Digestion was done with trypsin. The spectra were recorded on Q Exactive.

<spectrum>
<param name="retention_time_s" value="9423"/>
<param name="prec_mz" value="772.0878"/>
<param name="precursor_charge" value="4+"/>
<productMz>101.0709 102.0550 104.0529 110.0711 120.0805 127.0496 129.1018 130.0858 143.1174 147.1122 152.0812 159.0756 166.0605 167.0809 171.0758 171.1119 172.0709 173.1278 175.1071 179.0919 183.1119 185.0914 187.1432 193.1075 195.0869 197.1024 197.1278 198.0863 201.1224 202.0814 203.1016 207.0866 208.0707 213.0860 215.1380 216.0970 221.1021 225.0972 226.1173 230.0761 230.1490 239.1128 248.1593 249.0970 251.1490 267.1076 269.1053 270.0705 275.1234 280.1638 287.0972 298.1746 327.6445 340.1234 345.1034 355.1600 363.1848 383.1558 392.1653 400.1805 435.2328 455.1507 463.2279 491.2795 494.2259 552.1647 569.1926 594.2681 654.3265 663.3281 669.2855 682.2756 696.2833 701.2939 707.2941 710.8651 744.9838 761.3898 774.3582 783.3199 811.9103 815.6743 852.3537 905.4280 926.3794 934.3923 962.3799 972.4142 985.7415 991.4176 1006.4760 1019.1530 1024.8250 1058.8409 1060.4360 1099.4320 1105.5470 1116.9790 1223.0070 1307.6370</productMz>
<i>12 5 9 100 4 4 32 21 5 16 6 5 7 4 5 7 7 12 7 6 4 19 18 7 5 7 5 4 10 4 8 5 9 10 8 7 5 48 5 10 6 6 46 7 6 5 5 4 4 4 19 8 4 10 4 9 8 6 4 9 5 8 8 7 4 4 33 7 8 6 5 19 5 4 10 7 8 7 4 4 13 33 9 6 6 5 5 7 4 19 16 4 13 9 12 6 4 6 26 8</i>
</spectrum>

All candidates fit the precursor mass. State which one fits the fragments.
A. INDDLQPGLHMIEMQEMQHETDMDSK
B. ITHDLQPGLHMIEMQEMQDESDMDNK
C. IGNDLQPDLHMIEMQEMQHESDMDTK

Option C.

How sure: 0.99
Peaks accounted for: Imm-Q at 101.07, Imm-E at 102.06, Imm-M at 104.05, Imm-H at 110.07, y(1)-18 at 129.10, y(1)-17 at 130.09, a(2) at 143.12, y(1) at 147.11, b(2) at 171.11, y(2)-18 at 230.15, y(2) at 248.16, int. GND at 287.10, y(3) at 363.18, b(4)-17 at 383.16, b(4) at 400.18, int. PDLH at 463.23, y(4) at 494.23, int. PDLHM at 594.27, y(6) at 696.28, y(17)^3 at 707.29, y(18)^3 at 744.98, y(19)^3 at 783.32, y(20)^3 at 815.67, y(15)^2 at 926.38, y(23)^3 at 934.39, y(8) at 962.38, y(24)^3 at 972.41, y(25)^3 at 991.42, y(17)^2 at 1060.44, y(18)^2 at 1116.98, y(20)^2 at 1223.01